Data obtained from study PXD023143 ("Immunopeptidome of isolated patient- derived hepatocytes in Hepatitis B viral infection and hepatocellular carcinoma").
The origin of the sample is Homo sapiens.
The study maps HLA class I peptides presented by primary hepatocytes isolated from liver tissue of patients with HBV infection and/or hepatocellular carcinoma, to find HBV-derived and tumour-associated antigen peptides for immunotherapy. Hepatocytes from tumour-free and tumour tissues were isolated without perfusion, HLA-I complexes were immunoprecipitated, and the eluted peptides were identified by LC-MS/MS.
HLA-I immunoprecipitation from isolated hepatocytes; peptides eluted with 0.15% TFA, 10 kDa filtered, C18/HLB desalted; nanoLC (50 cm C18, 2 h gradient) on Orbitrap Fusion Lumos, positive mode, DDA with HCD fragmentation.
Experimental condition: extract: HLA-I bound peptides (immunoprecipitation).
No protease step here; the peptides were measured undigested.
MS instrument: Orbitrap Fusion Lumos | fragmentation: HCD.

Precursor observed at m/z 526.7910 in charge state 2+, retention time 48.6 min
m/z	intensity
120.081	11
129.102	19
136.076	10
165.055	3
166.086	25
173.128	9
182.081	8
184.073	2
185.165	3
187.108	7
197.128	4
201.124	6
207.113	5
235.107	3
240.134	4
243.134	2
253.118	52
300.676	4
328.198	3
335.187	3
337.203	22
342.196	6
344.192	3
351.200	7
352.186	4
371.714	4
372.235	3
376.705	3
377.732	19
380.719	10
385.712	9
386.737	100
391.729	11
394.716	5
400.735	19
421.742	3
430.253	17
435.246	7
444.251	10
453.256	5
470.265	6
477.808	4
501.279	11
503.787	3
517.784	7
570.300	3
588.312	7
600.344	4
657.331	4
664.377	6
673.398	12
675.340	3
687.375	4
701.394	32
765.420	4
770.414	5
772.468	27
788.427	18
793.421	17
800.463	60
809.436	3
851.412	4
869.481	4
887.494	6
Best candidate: RSKESLVSF, almost certain, 99%
Modifications: none
Formula: C46H77N13O15
Intensity explained: 50%
Backbone bonds with an ion: 7 of 8
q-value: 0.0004
Source protein: DnaJ homolog subfamily C member 10 (DNAJC10, Q8IXB1)
Residues: 220-228
Neutral mass: 1051.567 Da
Order not shown by the fragments: R1-S2
Ion assignments:
166.086 → y1
253.118 → y2
352.186 → y3
809.436 → y7
372.235 → b3
501.279 → b4
588.312 → b5
701.394 → b6
351.200 → b6^2+
800.463 → b7
400.735 → b7^2+
887.494 → b8
444.251 → b8^2+
235.107 → y2-H2O
570.300 → b5-H2O
342.196 → b6-H2O^2+
391.729 → b7-H2O^2+
869.481 → b8-H2O
435.246 → b8-H2O^2+
673.398 → a6
772.468 → a7
517.784 → precursor-H2O^2+
173.128 → internal SL-CO
187.108 → internal VS
201.124 → internal SL
120.081 → immonium F